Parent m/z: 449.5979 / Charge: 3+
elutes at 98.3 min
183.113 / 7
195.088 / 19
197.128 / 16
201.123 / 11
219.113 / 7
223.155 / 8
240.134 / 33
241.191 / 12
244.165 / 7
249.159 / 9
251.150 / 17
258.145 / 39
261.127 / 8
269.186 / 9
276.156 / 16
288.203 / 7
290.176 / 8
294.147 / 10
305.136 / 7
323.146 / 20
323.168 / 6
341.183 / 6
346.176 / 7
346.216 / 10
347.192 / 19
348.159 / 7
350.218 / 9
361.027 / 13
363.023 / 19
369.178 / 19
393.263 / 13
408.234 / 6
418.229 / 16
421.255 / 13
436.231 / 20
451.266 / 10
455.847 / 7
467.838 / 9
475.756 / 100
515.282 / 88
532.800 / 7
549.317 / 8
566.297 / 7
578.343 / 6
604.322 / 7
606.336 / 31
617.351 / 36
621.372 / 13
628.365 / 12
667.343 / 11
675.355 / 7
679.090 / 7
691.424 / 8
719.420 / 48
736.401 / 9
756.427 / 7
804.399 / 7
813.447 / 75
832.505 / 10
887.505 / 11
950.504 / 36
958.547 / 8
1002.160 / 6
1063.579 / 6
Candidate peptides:
- LGLIHGQLPAAEK 99%
Modified residues: none
Calculated monoisotopic mass: 1345.7718 Da
Mass error: +0.1 ppm
Bond coverage: 9 of 12
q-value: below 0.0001
From protein: ATP-dependent DNA helicase RecG (recG, Q8KC51)
Location: 523-535
Organism: Chlorobaculum tepidum
Precursor neutral mass: 1345.772 Da
Stretches of unproven order: G2-I4, E12-K13
Peaks accounted for: 475.756 = y9^2, 515.282 = y5, 813.447 = y8, 719.420 = b7, 258.145 = y5^2, 950.504 = y9, 617.351 = y12^2, 240.134 = int. PAA, 323.146 = int. HGQ, 436.231 = int. IHGQ, 195.088 = int. HG, 347.192 = y3, 369.178 = int. PAAE, 251.150 = int. IH, 276.156 = y2, 418.229 = y4, 421.255 = int. GLIH, 628.365 = y6, 832.505 = b8, 691.424 = a7, 223.155 = int. IH-28, 756.427 = y7

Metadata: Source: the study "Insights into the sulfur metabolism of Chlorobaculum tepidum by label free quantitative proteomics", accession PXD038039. Species of origin: Chlorobaculum tepidum TLS. Sample details: material: whole cell lysate; time: 20 hours post incubation. Digest: trypsin. The data were collected using HCD fragmentation.